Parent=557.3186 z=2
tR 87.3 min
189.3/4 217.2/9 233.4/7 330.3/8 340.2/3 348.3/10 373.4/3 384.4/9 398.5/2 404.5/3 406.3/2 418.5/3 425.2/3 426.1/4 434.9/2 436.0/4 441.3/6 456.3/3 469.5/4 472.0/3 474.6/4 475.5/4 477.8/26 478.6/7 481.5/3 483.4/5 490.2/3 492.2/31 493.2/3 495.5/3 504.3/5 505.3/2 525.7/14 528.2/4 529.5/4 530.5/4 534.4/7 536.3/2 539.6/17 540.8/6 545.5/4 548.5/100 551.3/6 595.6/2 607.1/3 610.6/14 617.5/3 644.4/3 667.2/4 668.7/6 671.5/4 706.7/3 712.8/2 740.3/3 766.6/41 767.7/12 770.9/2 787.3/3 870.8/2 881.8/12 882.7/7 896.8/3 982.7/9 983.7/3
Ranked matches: {"VFHLLGVDTL": "99%"}
Mods: none
Elemental formula: C53H84N12O14
Theoretical neutral mass: 1112.6230 Da
Precursor error: -0.3 ppm
Explained intensity: 55%
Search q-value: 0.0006
From protein: Purine nucleoside phosphorylase (PNP, P00491)
Order not fixed by the main ion series: V1-H3, G6-V7
Assignments:
y2: 233.4
y3-H2O: 330.3
y3: 348.3
b3: 384.4
a4: 469.5
b9++: 492.2
y5: 504.3
p-H2O++: 548.5
b5: 610.6
y6: 617.5
b7: 766.6
b7 isotope: 767.7
b8: 881.8
b8 isotope: 882.7
b9: 982.7
b9 isotope: 983.7

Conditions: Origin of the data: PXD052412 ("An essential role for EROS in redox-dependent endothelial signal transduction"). organism=Homo sapiens. Experimental condition: strain: HUVEC; material: cells. Cleavage enzyme: trypsin. Acquisition details: instrument LTQ Orbitrap Elite, fragmentation CID. MS2 resolution: low (0.5 m/z tolerance).